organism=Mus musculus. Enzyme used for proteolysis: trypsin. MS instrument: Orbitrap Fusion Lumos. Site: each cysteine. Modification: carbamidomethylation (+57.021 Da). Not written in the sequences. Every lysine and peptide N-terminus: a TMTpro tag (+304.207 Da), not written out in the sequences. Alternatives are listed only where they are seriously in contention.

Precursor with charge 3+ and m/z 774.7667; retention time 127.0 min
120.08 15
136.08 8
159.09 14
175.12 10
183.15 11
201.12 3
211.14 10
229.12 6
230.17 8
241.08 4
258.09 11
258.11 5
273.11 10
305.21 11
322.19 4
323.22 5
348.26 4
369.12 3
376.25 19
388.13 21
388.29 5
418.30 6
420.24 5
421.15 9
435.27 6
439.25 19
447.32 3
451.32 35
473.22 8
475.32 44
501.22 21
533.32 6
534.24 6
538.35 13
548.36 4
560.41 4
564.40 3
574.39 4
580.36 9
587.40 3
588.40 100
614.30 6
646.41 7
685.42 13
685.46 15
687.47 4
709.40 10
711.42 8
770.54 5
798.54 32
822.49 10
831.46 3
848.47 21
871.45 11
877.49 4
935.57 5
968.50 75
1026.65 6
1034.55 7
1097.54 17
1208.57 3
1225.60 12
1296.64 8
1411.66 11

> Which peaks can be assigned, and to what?
y1 at 175.12, y2 at 322.19, y3 at 435.27, y4 at 548.36, y5 at 711.42, y6 at 871.45, y7 at 968.50, y8 at 1097.54, y9 at 1225.60, y10 at 1296.64, y11 at 1411.66, b1 at 376.25, b2 at 475.32, b3 at 588.40, b4 at 685.46, b5 at 798.54, b7 at 1026.65, y9-NH3 at 1208.57, a1 at 348.26, a2 at 447.32, a3 at 560.41, a5 at 770.54, internal LP-CO at 183.15, internal LD-CO at 201.12, internal LP at 211.14, internal LD at 229.12, internal PC at 258.09, internal QE at 258.11, internal PCY at 421.15, internal PLLD at 439.25, internal PCYL at 534.24, imm. F at 120.08, imm. Y at 136.08, whole tag at 305.21

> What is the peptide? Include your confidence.
  AVLPLLDAQEPCYLLFR (secure)

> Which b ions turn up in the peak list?
b1, b2, b3, b4, b5 and b7.